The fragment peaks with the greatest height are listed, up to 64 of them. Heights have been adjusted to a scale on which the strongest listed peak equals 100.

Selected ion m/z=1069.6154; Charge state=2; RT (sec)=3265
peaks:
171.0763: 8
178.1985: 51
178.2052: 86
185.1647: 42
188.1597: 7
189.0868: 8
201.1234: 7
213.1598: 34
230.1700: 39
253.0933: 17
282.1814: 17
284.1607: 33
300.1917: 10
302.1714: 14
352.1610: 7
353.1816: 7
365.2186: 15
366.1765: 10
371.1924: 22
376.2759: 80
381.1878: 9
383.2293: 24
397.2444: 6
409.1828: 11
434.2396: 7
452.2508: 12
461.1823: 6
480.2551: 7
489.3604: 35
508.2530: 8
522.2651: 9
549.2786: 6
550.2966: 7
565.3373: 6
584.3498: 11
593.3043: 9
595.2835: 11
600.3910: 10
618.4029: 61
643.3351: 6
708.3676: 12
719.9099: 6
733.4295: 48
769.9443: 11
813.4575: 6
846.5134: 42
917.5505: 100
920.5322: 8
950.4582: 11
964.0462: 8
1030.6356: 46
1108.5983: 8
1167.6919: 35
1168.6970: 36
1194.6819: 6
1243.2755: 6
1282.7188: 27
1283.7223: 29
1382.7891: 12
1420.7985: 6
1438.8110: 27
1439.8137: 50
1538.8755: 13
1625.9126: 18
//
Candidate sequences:
1. VISTLSVGVDHLALDEIK[+229.1629] 99%
Mods: a TMT 6/10/11-plex tag on K18 | Elemental formula: C93[13C]4H165N22[15N]O30 | Bond coverage: 12 of 17 | Taxon: Mus musculus | Observed mass: 2137.216 Da
Fragment matches: 917.5505 y6 | 376.2759 y1 | 618.4029 y3 | 733.4295 y4 | 1030.6356 y7 | 846.5134 y5 | 185.1647 a2 | 230.1700 tag ion | 1168.6970 y8 isotope | 489.3604 y2 | 1167.6919 y8 | 213.1598 b2 | 284.1607 int. IST-H2O | 1283.7223 y9 isotope | 1282.7188 y9 | 1438.8110 y11 | 383.2293 b4-H2O | 371.1924 int. VGVD | 282.1814 b3-H2O | 253.0933 int. DH | 302.1714 int. IST | 409.1828 int. GVDH | 300.1917 b3 | 600.3910 y3-H2O | 366.1765 int. DHL | 189.0868 int. ST | 1108.5983 b11 | 171.0763 int. ST-H2O | 201.1234 int. IS | 352.1610 int. VDH | 719.9099 y11 2+ | 1420.7985 y11-H2O

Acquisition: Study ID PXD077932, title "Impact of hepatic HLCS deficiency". This sample is of Mus musculus origin. Experimental condition: run type: fraction series; material: liver; genotype: Hlcs floxed; time: 24 h fasted; tmt mix: eGFP-injected control and iCre-injected Hlcs liver knockout; fraction: 2. Proteolytic enzyme: trypsin. Fragmentation was carried out by HCD, with Orbitrap Fusion Lumos as the instrument.